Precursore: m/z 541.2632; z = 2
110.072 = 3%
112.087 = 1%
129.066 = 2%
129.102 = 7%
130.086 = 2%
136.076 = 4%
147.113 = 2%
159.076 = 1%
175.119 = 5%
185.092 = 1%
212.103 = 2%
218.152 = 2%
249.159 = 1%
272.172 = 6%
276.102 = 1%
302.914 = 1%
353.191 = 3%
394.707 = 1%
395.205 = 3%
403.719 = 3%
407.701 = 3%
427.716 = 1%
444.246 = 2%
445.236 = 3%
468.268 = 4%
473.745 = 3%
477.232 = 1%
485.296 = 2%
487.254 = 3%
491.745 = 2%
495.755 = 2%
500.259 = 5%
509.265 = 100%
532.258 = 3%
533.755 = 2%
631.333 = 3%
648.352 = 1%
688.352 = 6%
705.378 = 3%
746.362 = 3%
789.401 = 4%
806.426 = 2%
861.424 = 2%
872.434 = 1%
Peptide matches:
1. AGM[+15.9949]TGYGRPR (0.99)
Modifications: oxidation on M3; Formula: C44H72N16O14S; Error: -1.5 ppm; Matched intensity: 78%; Bonds covered: 7 of 9; From protein: Transgelin (TAGLN, Q01995); Protein positions: 188-197; Taxon: Homo sapiens; Residues the ladder does not order: A1-G2, G7-R8
Assigned peaks: [(112.09, "imm. R-NH3"), (129.07, "b2"), (136.08, "imm. Y"), (175.12, "y1"), (212.10, "b3-CH4SO"), (272.17, "y2"), (276.10, "b3"), (353.19, "y6(2+)"), (394.71, "y7-H2O(2+)"), (395.21, "y7-NH3(2+)"), (403.72, "y7(2+)"), (445.24, "y8-CH4SO(2+)"), (468.27, "y4-NH3"), (477.23, "y8(2+)"), (485.30, "y4"), (509.27, "precursor-CH4SO(2+)"), (532.26, "precursor-H2O(2+)"), (631.33, "y5-NH3"), (648.35, "y5"), (688.35, "y6-NH3"), (705.38, "y6"), (746.36, "b8-CH4SO"), (789.40, "y7-NH3"), (806.43, "y7")]

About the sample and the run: Derived from Homo sapiens. Sample conditions: extract: 3-10 kDa ultrafiltration fraction. Digested with trypsin. Spectra from Orbitrap Fusion Lumos, fragmentation method HCD.